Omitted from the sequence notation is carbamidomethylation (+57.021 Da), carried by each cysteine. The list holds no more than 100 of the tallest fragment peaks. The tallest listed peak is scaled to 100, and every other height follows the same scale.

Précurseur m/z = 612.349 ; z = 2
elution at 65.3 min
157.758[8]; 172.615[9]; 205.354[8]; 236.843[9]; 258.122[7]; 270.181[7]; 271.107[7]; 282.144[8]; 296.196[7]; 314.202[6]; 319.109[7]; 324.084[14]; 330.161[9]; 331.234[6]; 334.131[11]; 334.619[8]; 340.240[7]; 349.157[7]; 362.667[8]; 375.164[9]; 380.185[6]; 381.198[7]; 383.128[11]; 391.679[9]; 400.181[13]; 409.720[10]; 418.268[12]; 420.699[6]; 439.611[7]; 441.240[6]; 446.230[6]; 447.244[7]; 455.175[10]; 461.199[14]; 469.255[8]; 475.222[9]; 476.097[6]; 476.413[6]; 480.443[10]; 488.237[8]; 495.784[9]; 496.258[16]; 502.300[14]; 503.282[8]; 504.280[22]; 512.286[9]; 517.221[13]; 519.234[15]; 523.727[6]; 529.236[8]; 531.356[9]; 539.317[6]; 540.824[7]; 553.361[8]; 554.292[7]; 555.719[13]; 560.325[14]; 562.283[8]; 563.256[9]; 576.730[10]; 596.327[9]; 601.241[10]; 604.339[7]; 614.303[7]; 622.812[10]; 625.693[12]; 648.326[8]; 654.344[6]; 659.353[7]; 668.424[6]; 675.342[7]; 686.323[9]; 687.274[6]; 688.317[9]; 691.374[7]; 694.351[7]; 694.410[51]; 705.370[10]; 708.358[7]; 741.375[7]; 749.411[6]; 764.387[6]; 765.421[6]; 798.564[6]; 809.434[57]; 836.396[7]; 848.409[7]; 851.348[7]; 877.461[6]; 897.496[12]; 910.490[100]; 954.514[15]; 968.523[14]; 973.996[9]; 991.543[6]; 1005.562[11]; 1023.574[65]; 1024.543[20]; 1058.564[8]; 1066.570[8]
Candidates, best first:
1) SLLTDYISLAK (confidence 99%)
Cleavages seen: 7 of 10
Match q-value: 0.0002
Source protein: Fanconi anemia group A protein (FANCA, O15360)
Residues: 505-515
Taxon: Homo sapiens
Observed mass: 1222.683 Da
Order taken from the database: S1-L2, L9-K11
Annotation: 296.196 is b3-H2O, 314.202 is b3, 331.234 is y3, 418.268 is y4, 503.282 is y9-H2O²⁺, 512.286 is y9²⁺, 531.356 is y5, 560.325 is y10-NH3²⁺, 675.342 is b6-H2O, 694.410 is y6, 809.434 is y7, 910.490 is y8, 1005.562 is y9-H2O, 1023.574 is y9

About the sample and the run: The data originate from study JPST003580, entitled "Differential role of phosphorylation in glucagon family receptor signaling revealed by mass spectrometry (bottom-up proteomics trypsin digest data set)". Sample source (organism): Homo sapiens. Experimental condition: strain: FreeStyle 293-F; material: cells; treatment: biotinylated GCGR agonist; dose: 1 µM; time: 10 min. The protease used was trypsin.